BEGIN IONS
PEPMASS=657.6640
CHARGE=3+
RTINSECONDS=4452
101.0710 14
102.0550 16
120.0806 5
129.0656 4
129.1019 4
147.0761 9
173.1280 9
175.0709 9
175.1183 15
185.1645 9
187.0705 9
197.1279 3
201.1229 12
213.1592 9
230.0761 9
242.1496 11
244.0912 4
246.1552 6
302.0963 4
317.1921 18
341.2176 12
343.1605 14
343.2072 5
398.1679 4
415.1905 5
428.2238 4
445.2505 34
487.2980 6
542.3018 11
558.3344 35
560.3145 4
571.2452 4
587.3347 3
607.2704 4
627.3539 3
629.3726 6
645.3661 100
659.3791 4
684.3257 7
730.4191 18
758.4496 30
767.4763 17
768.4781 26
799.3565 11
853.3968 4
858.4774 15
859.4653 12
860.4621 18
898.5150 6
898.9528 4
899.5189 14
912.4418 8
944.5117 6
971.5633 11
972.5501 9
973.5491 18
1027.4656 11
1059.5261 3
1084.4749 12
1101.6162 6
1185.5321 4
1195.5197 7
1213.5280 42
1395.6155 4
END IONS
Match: SSSATHLDLDGEISLQAAR - 0.99
PTMs: none
Elemental formula: C81H135N25O32
Calculated monoisotopic mass: 1969.9705 Da
Precursor mass error: -0.2 ppm
Matched intensity: 59%
Bonds covered: 13 of 18
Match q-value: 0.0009
Protein: Glutaredoxin-dependent peroxiredoxin (AXG93_3217s1600, A0A176VXN0)
Explained peaks: 101.0710 (imm. Q), 102.0550 (imm. E), 147.0761 (a2), 173.1280 (int. IS-CO), 175.0709 (b2), 175.1183 (y1), 187.0705 (int. GE), 201.1229 (int. IS), 242.1496 (int. LQ), 244.0912 (b3-H2O), 246.1552 (y2), 302.0963 (int. DGE), 317.1921 (y3), 428.2238 (y4-NH3), 445.2505 (y4), 558.3344 (y5), 571.2452 (b6), 607.2704 (b12++), 627.3539 (y6-H2O), 645.3661 (y6), 684.3257 (b7), 758.4496 (y7), 799.3565 (b8), 912.4418 (b9), 944.5117 (y9), 1027.4656 (b10), 1185.5321 (a12), 1195.5197 (b12-H2O), 1213.5280 (b12)

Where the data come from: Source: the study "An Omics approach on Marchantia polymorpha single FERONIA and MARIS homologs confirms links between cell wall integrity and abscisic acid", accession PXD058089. In terms of species, the sample is from Marchantia polymorpha. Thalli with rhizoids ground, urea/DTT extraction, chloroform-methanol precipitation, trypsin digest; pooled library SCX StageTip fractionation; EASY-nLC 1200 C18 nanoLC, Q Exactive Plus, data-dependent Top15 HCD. Recorded for this sample: run type: fraction series; material: thallus with rhizoids; pooled conditions: Tak-1, Tak-2, Mpfer-1, Mpmri-1; extract: strong cation exchange fractionation; fraction: SCX fraction 7. Proteolysis was carried out with trypsin. The measurements used Q Exactive Plus as the mass spectrometer and HCD for fragmentation.